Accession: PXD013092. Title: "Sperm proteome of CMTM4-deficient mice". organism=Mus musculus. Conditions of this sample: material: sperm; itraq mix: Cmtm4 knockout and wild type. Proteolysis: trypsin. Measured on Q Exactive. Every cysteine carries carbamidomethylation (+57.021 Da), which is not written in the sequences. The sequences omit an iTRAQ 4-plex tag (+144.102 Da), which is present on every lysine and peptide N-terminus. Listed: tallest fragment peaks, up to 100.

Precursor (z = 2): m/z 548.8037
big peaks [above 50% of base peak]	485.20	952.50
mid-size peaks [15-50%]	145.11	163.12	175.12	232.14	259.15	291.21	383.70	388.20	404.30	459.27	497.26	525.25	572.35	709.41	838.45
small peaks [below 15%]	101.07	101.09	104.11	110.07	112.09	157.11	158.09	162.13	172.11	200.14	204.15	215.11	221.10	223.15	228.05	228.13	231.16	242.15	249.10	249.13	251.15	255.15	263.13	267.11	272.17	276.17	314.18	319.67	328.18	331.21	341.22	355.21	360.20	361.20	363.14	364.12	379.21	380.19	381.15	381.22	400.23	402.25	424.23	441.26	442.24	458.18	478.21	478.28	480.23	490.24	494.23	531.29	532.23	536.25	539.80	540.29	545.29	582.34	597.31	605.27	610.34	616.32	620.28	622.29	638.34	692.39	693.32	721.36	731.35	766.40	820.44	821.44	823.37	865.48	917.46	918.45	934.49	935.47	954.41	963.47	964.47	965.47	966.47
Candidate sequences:
1. NEHIQVGR, probability 99%
Modified residues: only the fixed ones
Calculated monoisotopic mass: 1095.5907 Da
Protein: DnaJ homolog subfamily C member 10 (Dnajc10, Q9DC23)
Residues: 393-400
Taxon: Mus musculus
Order not shown by the fragments: none
Annotation: 709.41 -> y6, 525.25 -> b3, 175.12 -> y1, 572.35 -> y5, 838.45 -> y7, 459.27 -> y4, 259.15 -> b1, 145.11 -> whole tag, 388.20 -> b2, 497.26 -> a3, 232.14 -> y2, 383.70 -> b5++, 638.34 -> b4, 331.21 -> y3, 158.09 -> y1-NH3, 110.07 -> Imm-H, 360.20 -> a2, 766.40 -> b5, 540.29 -> precursor-NH3++, 442.24 -> y4-NH3, 242.15 -> internal-IQ, 215.11 -> y2-NH3, 314.18 -> y3-NH3, 231.16 -> a1, 441.26 -> y4-H2O, 821.44 -> y7-H2O isotope, 820.44 -> y7-H2O, 610.34 -> a4, 251.15 -> internal-HI, 267.11 -> internal-EH, 112.09 -> Imm-R-NH3, 249.10 -> internal-EH-H2O, 380.19 -> internal-EHI, 223.15 -> internal-HI-CO, 539.80 -> precursor-H2O++, 692.39 -> y6-NH3, 379.21 -> internal-HIQ, 424.23 -> b6-H2O++, 228.13 -> internal-QV, 478.28 -> internal-HIQV, 355.21 -> y6++, 101.07 -> Imm-Q, 200.14 -> internal-QV-CO, 341.22 -> internal-IQV, 157.11 -> y1-H2O, 319.67 -> b4++